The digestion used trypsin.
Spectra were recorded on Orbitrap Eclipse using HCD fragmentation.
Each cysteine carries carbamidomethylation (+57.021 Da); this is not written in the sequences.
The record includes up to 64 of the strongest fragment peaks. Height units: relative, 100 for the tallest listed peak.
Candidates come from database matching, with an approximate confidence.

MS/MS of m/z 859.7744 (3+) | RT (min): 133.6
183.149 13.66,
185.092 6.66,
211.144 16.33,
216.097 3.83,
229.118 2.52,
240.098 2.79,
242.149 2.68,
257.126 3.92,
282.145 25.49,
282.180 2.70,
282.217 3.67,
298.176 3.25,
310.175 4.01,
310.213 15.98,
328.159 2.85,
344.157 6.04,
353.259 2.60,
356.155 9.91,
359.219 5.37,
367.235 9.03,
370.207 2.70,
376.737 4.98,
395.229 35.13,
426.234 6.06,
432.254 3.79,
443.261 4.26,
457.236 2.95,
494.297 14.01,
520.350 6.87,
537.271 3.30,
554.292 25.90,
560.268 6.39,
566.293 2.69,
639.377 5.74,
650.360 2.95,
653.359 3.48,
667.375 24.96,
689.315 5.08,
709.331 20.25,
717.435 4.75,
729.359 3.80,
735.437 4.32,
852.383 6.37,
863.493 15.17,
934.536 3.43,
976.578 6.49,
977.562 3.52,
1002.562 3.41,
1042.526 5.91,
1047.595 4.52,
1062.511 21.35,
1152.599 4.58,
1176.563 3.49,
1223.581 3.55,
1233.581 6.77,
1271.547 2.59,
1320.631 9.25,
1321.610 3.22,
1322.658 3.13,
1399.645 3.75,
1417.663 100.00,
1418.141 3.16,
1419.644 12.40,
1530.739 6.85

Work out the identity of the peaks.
{"310.175": "y2 +YK", "560.268": "y4 +SY", "689.315": "y5 +E", "852.383": "y6 +Y", "1062.511": "y8 +PL", "1176.563": "y9 +N", "1233.581": "y10 +G", "1320.631": "y11 +S", "1417.663": "y12 +P", "709.331": "y12++", "1530.739": "y13 +I", "1042.526": "y18++", "185.092": "b2 +(ac)-AA", "282.145": "b3 +P", "395.229": "b4 +L", "494.297": "b5 +V", "1047.595": "b10", "1399.645": "y12-H2O", "367.235": "a4", "183.149": "internal PL-CO", "211.144": "internal PL", "216.097": "internal SQ", "242.149": "internal QI", "257.126": "internal QQ", "282.180": "internal APL", "298.176": "internal PLS", "310.213": "internal PLV", "344.157": "internal SQQ", "356.155": "internal PSGN", "370.207": "internal QQI", "426.234": "internal PLSQ", "520.350": "internal PLVPL", "554.292": "internal PLSQQ", "566.293": "internal PSGNPL", "667.375": "internal PLSQQI"}

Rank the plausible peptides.
(ac)-AAPLVPLSQQIPSGNPLYESYYK
Confidence: 99%